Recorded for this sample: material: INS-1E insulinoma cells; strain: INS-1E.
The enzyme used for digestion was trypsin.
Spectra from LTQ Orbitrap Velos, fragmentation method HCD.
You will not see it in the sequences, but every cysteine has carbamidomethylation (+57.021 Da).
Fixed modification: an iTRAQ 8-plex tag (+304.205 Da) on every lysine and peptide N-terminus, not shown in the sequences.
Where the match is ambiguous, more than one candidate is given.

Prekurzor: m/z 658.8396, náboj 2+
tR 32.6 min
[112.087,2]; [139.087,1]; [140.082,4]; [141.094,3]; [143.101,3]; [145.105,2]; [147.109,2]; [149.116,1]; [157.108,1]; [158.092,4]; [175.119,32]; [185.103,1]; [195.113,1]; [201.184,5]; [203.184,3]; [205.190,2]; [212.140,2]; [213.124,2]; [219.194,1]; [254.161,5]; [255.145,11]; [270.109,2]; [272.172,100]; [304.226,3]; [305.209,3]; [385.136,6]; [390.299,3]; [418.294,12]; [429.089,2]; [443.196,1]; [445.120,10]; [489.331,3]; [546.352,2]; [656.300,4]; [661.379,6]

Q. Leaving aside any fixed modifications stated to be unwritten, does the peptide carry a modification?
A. No, none.

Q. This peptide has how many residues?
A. Peptide length = 10 residues.

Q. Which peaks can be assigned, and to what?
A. y1 +R (175.119), y2 +P (272.172), y6 (656.300), b1 +L (418.294), b2 +A (489.331), b3 +G (546.352), b4 +D (661.379), y1-H2O (157.108), y1-NH3 (158.092), y2-H2O (254.161), y2-NH3 (255.145), a1 (390.299), int(GDP) (270.109), int(DPGD) (385.136), R-NH3 immonium (112.087), tag ion (305.209)

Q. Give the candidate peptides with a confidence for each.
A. LAGDPGDDPR, probability 0.99